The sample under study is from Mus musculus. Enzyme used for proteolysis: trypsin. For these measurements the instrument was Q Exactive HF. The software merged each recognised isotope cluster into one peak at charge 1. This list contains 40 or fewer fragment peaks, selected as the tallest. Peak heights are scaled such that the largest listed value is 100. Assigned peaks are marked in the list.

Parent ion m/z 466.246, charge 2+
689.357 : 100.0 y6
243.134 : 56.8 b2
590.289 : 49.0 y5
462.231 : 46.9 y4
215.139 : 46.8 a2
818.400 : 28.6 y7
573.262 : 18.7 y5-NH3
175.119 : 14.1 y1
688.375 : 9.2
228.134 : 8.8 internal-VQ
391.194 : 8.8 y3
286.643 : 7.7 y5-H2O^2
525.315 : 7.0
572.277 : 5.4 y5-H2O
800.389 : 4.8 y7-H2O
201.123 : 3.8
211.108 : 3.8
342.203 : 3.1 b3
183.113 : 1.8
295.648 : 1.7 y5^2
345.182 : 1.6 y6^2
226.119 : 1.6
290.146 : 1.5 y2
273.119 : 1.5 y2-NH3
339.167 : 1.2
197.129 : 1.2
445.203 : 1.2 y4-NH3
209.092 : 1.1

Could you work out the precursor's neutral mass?
Subtract 1.00728 from the m/z and multiply the result by 2: 930.477 Da.

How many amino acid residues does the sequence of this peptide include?
8 residues.

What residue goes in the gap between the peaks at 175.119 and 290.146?
A gap of 115.027 fits aspartate (D), residue mass 115.027.

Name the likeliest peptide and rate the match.
LEVQATDR, probability 99%